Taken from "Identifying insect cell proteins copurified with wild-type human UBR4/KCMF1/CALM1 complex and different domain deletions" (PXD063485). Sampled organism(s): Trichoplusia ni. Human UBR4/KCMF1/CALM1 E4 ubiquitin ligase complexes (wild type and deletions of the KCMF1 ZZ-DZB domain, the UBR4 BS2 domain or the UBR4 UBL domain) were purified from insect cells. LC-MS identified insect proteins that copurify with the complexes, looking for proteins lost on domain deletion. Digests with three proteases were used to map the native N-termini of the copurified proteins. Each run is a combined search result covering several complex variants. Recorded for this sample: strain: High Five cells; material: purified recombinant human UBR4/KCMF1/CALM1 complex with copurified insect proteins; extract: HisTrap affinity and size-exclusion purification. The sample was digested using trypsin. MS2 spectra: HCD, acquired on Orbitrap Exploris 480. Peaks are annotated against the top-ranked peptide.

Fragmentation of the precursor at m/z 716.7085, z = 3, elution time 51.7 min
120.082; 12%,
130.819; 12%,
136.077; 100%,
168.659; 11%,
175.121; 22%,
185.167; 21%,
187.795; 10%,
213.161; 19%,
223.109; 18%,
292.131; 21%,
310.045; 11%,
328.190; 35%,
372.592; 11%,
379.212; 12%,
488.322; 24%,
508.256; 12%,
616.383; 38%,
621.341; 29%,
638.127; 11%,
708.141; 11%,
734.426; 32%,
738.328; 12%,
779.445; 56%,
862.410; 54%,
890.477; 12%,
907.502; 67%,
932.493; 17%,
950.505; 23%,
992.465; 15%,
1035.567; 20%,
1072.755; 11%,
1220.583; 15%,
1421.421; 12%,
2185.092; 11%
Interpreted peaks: 175.121 y1 +R, 488.322 y4 +SLL, 616.383 y5 +Q, 779.445 y6 +Y, 907.502 y7 +Q, 1035.567 y8 +Q, 379.212 b3 +LHQ, 508.256 b4 +E, 621.341 b5 +L, 734.426 b6 +L, 950.505 b8 +ES, 890.477 y7-NH3, 932.493 b8-H2O, 292.131 YQ internal, 136.077 immonium Y
Candidate: LHQELLESYQQYQSLLR (99%)
Molecular formula: C96H150N26O30 | Calculated monoisotopic mass: 2147.1011 Da | Precursor error: +1.2 ppm | Bond coverage: 11 of 16 | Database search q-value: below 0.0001 | Source protein: mitogen-activated protein kinase kinase kinase (LOC113497144, A0A7E5VVH1) | Protein positions: 1199-1215 | Taxon: Trichoplusia ni | Precursor neutral mass: 2147.104 Da